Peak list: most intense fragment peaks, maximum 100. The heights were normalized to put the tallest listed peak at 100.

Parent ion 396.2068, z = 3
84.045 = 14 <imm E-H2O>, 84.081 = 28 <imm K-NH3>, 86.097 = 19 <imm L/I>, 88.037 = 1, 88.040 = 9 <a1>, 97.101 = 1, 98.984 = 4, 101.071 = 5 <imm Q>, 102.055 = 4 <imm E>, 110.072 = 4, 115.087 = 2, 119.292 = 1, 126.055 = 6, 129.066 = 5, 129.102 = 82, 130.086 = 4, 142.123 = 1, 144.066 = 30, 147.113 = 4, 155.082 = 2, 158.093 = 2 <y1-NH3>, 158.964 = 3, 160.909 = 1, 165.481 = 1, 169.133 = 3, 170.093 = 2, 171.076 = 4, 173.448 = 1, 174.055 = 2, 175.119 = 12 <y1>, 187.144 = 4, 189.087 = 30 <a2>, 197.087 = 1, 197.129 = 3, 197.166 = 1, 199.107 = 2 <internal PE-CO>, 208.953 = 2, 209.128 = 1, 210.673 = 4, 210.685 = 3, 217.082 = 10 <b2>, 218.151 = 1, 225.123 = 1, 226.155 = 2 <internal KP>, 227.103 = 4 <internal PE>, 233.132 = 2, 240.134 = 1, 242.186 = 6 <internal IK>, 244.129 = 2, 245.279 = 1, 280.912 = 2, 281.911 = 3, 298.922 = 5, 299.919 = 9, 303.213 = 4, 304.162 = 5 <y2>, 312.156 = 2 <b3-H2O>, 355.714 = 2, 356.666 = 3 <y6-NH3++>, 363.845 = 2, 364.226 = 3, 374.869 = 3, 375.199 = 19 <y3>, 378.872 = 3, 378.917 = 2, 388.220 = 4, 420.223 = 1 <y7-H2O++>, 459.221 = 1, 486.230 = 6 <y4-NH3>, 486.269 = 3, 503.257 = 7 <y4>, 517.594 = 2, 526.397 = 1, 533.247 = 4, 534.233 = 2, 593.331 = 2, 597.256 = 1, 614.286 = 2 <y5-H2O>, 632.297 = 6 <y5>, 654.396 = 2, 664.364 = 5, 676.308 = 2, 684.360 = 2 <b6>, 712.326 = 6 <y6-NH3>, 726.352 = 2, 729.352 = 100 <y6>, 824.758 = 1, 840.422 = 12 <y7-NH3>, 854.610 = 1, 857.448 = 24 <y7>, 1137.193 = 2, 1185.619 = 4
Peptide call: DTIKPEQAER - 0.99
Elemental formula: C49H83N15O19; Monoisotopic mass: 1185.5990 Da; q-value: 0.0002; Order not fixed by the main ion series: D1-T2

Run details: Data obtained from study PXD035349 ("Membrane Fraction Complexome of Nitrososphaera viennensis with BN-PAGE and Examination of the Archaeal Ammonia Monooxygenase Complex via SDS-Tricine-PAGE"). organism=Nitrososphaera viennensis EN76. Sample details: strain: EN76; material: membrane fraction; medium: freshwater medium with ammonium chloride and pyruvate; setting: continuous bioreactor culture; extract: n-dodecyl-beta-D-maltoside solubilised membrane proteins, gel bands. The digestion used trypsin. The measurements were made on Q Exactive HF. Processing: isotope clusters collapsed and converted to charge 1; other peaks left as measured.